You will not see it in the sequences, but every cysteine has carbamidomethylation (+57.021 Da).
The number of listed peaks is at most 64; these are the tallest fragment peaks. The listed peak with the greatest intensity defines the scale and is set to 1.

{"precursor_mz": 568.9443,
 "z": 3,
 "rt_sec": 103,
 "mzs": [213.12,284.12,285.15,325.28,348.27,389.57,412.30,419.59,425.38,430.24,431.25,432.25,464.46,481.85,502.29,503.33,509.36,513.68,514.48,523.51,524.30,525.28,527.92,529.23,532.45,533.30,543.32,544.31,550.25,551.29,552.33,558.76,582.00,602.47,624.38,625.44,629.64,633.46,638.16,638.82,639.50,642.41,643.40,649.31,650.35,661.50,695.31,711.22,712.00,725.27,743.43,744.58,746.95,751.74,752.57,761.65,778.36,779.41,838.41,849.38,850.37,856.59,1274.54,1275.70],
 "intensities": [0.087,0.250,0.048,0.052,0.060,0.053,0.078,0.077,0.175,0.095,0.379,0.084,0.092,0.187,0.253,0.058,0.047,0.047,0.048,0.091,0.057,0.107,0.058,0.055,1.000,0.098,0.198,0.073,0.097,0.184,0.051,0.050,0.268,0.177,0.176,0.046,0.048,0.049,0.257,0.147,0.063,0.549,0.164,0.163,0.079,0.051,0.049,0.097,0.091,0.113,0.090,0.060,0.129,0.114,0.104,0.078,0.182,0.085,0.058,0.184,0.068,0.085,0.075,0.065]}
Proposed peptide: SDGGLLVTLAEM[Oxidation]AFAGH, probability 99%
PTMs: oxidation on M12; Theoretical neutral mass: 1703.8189 Da; Intensity explained: 75%; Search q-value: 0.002; Neutral mass: 1703.811 Da; Termini: one end was not made by the enzyme; Stretches of unproven order: S1-D2, G3-L5, G16-H17
Fragment annotation:
213.12	y2
284.12	y3
325.28	y6++
412.30	b5-H2O
425.38	y8++
430.24	b5
431.25	y4
432.25	y4 isotope
464.46	b10++
481.85	y9++
502.29	y5
503.33	y5 isotope
523.51	y10-H2O++
525.28	b6-H2O
532.45	y10++
543.32	b6
544.31	b6 isotope
582.00	y11++
602.47	b12++
624.38	b7-H2O
625.44	b7-H2O isotope
638.82	y12++
642.41	b7
643.40	b7 isotope
649.31	y6
650.35	y6 isotope
711.22	b14++
743.43	b8
746.95	b15++
751.74	y15++
778.36	y7
779.41	y7 isotope
838.41	b9-H2O
849.38	y8
850.37	y8 isotope
856.59	b9
1274.54	b13

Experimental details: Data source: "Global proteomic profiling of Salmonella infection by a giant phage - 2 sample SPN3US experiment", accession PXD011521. Proteins were subjected to digestion with trypsin. The spectra were recorded on LTQ Orbitrap Velos. Fragment m/z values are accurate only to about 0.5.